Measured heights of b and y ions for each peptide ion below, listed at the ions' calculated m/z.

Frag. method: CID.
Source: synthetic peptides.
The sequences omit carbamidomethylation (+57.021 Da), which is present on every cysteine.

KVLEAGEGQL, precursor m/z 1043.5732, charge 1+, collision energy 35
<peaks>
(341.255 0.01) [b3]
(470.297 0.08) [b4]
(503.246 0.03) [y5]
(541.334 0.16) [b5]
(574.283 0.14) [y6]
(598.356 0.08) [b6]
(703.326 0.07) [y7]
(727.398 0.57) [b7]
(784.420 0.27) [b8]
(816.410 0.16) [y8]
(912.479 1.00) [b9]
(915.478 0.05) [y9]
</peaks>

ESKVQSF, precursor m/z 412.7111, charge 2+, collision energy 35
<peaks>
(166.086 0.49) [y1]
(217.082 0.51) [b2]
(253.118 0.64) [y2]
(330.172 0.08) [b6++]
(345.177 0.07) [b3]
(381.177 0.20) [y3]
(444.245 0.13) [b4]
(480.245 0.07) [y4]
(572.304 0.69) [b5]
(608.340 1.00) [y5]
(659.336 0.56) [b6]
</peaks>

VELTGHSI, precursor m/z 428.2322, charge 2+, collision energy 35
<peaks>
(219.134 0.01) [y2]
(229.118 0.62) [b2]
(314.177 0.04) [y6++]
(342.202 0.12) [b3]
(362.685 0.02) [b7++]
(413.214 0.12) [y4]
(443.250 0.04) [b4]
(514.262 0.28) [y5]
(627.346 1.00) [y6]
(637.330 0.02) [b6]
(724.362 0.01) [b7]
(756.389 0.06) [y7]
</peaks>

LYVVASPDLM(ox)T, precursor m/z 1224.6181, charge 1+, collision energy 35
<peaks>
(546.329 0.02) [b5]
(592.265 1.00) [y5]
(633.361 0.06) [b6]
(679.297 0.65) [y6]
(730.413 0.03) [b7]
(750.334 0.25) [y7]
(845.440 0.07) [b8]
(849.402 0.19) [y8]
(958.524 0.58) [b9]
(1105.560 0.98) [b10]
</peaks>

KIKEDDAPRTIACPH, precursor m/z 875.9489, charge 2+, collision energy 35
<peaks>
(253.130 0.04) [y2]
(370.281 0.03) [b3]
(413.160 0.03) [y3]
(484.197 0.04) [y4]
(499.324 0.02) [b4]
(569.277 0.02) [y10++]
(597.281 0.03) [y5]
(614.351 0.18) [b5]
(626.791 0.01) [y11++]
(669.872 0.01) [b12++]
(691.312 0.04) [y12++]
(698.329 0.04) [y6]
(729.378 0.64) [b6]
(749.888 0.17) [b13++]
(755.359 0.50) [y13++]
(798.414 0.17) [b14++]
(800.415 0.24) [b7]
(811.901 0.30) [y14++]
(854.430 0.05) [y7]
(951.483 0.38) [y8]
(1022.520 1.00) [y9]
(1053.569 0.04) [b9]
(1137.547 0.39) [y10]
(1154.616 0.02) [b10]
(1252.574 0.18) [y11]
(1267.700 0.11) [b11]
(1338.738 0.17) [b12]
(1381.616 0.15) [y12]
(1498.768 0.09) [b13]
(1509.711 0.04) [y13]
</peaks>

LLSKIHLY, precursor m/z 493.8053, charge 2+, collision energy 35
<peaks>
(182.081 0.20) [y1]
(227.175 0.27) [b2]
(295.165 0.23) [y2]
(314.207 0.03) [b3]
(346.726 0.06) [b6++]
(380.721 0.23) [y6++]
(403.268 0.44) [b7++]
(432.224 0.07) [y3]
(437.263 0.22) [y7++]
(442.302 0.03) [b4]
(545.308 0.08) [y4]
(555.386 0.04) [b5]
(673.403 0.07) [y5]
(692.445 0.35) [b6]
(760.435 1.00) [y6]
(805.529 0.18) [b7]
(873.519 0.07) [y7]
</peaks>

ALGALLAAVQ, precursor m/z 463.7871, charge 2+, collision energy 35
<peaks>
(147.076 0.13) [y1]
(185.128 0.03) [b2]
(246.145 0.10) [y2]
(313.187 0.10) [b4]
(317.182 0.30) [y3]
(388.219 0.53) [y4]
(426.271 0.37) [b5]
(501.303 0.23) [y5]
(539.355 1.00) [b6]
(610.392 0.50) [b7]
(614.387 0.13) [y6]
(681.429 0.30) [b8]
(780.498 0.87) [b9]
</peaks>

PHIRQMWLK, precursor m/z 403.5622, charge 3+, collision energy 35
<peaks>
(130.602 0.09) [y2++]
(147.113 0.09) [y1]
(235.119 0.36) [b2]
(252.656 0.04) [b4++]
(260.197 0.03) [y2]
(316.685 0.03) [b5++]
(348.203 0.02) [b3]
(382.205 0.05) [b6++]
(431.242 0.12) [y6++]
(446.276 0.04) [y3]
(475.245 0.27) [b7++]
(487.784 0.99) [y7++]
(504.304 0.02) [b4]
(531.787 0.31) [b8++]
(556.313 1.00) [y8++]
(577.317 0.02) [y4]
(705.375 0.02) [y5]
(763.403 0.03) [b6]
(949.482 0.03) [b7]
</peaks>